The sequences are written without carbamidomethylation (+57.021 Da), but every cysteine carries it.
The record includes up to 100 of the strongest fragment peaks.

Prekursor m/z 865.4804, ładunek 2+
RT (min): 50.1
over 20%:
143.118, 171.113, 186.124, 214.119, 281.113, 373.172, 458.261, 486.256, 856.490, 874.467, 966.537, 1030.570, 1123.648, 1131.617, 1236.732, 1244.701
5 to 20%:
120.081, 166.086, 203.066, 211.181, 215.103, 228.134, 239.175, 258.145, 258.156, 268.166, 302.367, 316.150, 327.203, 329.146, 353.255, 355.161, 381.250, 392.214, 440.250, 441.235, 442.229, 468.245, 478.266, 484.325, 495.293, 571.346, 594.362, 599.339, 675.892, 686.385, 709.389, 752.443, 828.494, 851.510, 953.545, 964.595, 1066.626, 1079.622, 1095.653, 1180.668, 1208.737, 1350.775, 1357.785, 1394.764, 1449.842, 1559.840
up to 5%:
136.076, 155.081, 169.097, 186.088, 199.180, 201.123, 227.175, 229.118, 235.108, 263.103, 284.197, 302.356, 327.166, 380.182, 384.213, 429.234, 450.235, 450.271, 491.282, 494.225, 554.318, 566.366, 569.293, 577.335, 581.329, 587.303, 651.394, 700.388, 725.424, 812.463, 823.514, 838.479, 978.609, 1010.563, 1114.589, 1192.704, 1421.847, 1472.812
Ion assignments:
856.49,b8
143.12,a2
1131.62,y10
373.17,b4
171.11,b2
486.26,b5
1244.70,y11
281.11,y2
214.12,internal NV
874.47,y8
1236.73,b12
186.12,internal NV-CO
1123.65,b11
1030.57,y9
458.26,a5
1350.78,b13
316.15,internal ISD
166.09,y1
1208.74,a12
268.17,internal PGL
355.16,b4-H2O
120.08,immonium F
228.13,internal IN
468.25,b5-H2O
594.36,internal PGLINV
495.29,internal PGLIN
215.10,internal VD
329.15,internal NVD
599.34,b6
381.25,internal PGLI
1095.65,a11
828.49,a8
258.15,b3
1357.79,y12
571.35,a6
1559.84,y14
675.89,b13²⁺
953.55,b9
258.16,internal TR
203.07,internal SD
442.23,internal INVD
484.33,internal LITR
327.20,internal INV
1449.84,b14
284.20,internal GLI
429.23,internal ISDL
380.18,y3
1010.56,b10
1421.85,a14
199.18,internal LI-CO
838.48,b8-H2O
494.23,y4
155.08,internal PG
227.18,internal LI
1472.81,y13
700.39,b7
1114.59,y10-NH3
581.33,b6-H2O
201.12,internal IS
263.10,y2-H2O
725.42,b14²⁺
229.12,internal DL
Best candidate: GISDLITRPGLINVDF - firm
Molecular formula: C78H128N20O24; Calculated monoisotopic mass: 1728.9410 Da; Precursor error: +3.0 ppm; Share of listed intensity explained: 78%; Backbone bonds with an ion: 14 of 15; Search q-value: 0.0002; Protein match: Cell division protein FtsZ (ftsZ, A0A2S6EV62); Position in protein: 198-213; Observed mass: 1728.946 Da; Residues whose order the peaks leave open: G1-I2

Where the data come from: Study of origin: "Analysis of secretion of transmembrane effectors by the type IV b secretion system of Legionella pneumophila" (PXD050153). The sample was sourced from Legionella pneumophila. The protease used was trypsin. Fragmentation: HCD; instrument: Q Exactive.